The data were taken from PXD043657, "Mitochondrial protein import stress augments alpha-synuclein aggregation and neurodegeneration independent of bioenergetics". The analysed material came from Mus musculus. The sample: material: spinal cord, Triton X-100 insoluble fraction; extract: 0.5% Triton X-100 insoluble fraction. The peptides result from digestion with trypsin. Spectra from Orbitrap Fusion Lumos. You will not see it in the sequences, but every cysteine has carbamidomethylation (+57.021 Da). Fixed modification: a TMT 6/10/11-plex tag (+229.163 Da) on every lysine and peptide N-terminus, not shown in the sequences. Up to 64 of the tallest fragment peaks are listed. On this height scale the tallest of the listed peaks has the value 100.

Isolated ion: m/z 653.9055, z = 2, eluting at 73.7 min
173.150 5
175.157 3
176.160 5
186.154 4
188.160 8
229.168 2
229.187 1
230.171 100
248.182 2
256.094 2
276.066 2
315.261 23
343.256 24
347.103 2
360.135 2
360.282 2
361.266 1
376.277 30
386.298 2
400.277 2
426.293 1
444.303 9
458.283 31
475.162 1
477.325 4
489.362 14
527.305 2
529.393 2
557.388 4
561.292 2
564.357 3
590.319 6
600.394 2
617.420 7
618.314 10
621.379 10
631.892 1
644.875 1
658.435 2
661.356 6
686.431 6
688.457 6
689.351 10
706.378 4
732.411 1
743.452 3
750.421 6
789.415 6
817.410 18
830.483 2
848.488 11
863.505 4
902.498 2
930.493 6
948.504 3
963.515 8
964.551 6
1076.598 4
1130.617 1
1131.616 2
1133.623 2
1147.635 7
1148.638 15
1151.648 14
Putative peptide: ITLEGSTK (very high, 99%)
Modifications: only the fixed ones
Chemical formula: C52[13C]8H105N11[15N]2O18
Calculated monoisotopic mass: 1305.7910 Da
Precursor mass error: +4.2 ppm
Bonds covered: 7 of 7
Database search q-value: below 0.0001
Protein's organism: Mus musculus
Residues the ladder does not order: none
Assignments: 376.277 -> y1+ +K, 477.325 -> y2+ +T, 564.357 -> y3+ +S, 621.379 -> y4+ +G, 750.421 -> y5+ +E, 863.505 -> y6+ +L, 964.551 -> y7+ +T, 343.256 -> b1+ +I, 444.303 -> b2+ +T, 557.388 -> b3+ +L, 686.431 -> b4+ +E, 743.452 -> b5+ +G, 830.483 -> b6+ +S, 732.411 -> y5-H2O+, 426.293 -> b2-H2O+, 315.261 -> a1+, 529.393 -> a3+, 658.435 -> a4+, 230.171 -> tag ion
Probable second peptide in the scan: LDCAQLK (2+), giving 458.283 -> b2+, 489.362 -> y2+, 617.420 -> y3+, 618.314 -> b3+, 688.457 -> y4+, 689.351 -> b4+, 817.410 -> b5+, 848.488 -> y5+, 930.493 -> b6+, 963.515 -> y6+